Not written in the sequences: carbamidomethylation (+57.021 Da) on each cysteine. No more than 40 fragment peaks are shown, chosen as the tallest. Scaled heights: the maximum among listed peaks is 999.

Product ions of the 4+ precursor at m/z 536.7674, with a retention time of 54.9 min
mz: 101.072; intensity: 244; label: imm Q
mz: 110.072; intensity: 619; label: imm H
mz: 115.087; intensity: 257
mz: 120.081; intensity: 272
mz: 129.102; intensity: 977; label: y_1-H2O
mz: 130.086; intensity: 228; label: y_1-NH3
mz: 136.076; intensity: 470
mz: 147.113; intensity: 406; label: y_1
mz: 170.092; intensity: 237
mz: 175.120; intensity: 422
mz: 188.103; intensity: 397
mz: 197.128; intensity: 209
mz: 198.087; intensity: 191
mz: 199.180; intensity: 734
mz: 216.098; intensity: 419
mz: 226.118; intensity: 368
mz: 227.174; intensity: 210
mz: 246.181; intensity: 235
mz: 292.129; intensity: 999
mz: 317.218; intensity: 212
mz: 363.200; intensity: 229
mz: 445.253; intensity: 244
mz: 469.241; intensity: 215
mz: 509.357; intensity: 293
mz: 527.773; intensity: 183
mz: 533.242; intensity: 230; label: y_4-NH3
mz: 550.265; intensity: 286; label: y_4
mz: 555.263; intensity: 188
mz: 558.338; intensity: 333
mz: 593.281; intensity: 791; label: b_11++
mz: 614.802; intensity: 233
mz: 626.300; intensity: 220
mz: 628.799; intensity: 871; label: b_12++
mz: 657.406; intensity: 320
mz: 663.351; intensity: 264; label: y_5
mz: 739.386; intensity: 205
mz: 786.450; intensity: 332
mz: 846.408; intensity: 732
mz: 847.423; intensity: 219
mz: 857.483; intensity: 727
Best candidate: ADKLM(ox)ISHSADAPQIQQM(ox)K
ID confidence: 0.90
Other candidates: none in contention
Calculated mass: 2143.0402 Da
Mass error: +0.1 ppm
Intensity explained: 32%
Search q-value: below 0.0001
Source protein: Spectrin alpha chain, erythrocytic 1 (Spta1, P08032)
Location: 325-343
Measured neutral mass: 2143.040 Da

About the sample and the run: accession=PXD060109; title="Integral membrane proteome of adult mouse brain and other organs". Sampled organism(s): Mus musculus. Recorded for this sample: genotype: wild type; material: lung; extract: integral membrane fraction (carbonate-extracted); time: adult. Proteins were subjected to digestion with trypsin.